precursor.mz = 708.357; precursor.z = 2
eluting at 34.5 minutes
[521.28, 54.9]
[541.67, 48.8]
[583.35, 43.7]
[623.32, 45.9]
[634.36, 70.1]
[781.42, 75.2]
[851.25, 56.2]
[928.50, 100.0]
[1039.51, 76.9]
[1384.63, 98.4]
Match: TNGSQFFIC[+71.0371]TVK (fairly confident)
Neutral mass: 1414.699 Da
Marked peaks:
mz,ion
521.28,y4
634.36,y5
781.42,y6
928.50,y7
1039.51,y8-NH3

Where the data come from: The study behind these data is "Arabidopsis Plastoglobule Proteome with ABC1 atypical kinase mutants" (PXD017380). The material is from Arabidopsis thaliana. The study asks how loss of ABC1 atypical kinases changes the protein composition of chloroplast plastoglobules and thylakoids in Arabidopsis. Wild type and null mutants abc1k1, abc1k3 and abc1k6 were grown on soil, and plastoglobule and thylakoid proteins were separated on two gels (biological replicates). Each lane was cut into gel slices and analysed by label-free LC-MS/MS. Conditions of this sample: strain: Col-0; time: 2.5 weeks growth; medium: soil, 16 hour photoperiod. Enzyme: trypsin. MS instrument: Q Exactive.